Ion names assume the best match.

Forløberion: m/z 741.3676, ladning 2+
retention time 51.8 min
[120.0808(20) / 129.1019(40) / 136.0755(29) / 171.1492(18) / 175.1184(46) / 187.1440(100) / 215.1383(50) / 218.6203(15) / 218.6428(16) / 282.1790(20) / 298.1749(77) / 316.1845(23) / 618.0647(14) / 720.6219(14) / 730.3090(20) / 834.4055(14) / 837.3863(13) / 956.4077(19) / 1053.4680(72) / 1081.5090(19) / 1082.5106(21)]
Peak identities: 136.0755 imm Y; 175.1184 y1; 187.1440 a2; 215.1383 b2; 298.1749 b3-H2O; 316.1845 b3; 730.3090 y6; 956.4077 y8; 1053.4680 y9
Sequence: TLTIPPEYGYGDR (very strong)
Mods: none
Formula: C67H100N16O22
Mass error: +0.6 ppm
Share of listed intensity explained: 66%
Bond coverage: 6 of 12
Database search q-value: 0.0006
Stretches of unproven order: T1-L2, P6-E7, Y8-D12

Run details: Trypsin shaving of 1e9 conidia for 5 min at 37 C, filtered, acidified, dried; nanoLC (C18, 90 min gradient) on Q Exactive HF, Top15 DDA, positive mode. Recorded for this sample: material: conidial surface peptides (trypsin shaving); medium: potato dextrose agar. Proteolysis was carried out with trypsin. Source instrument: Q Exactive HF.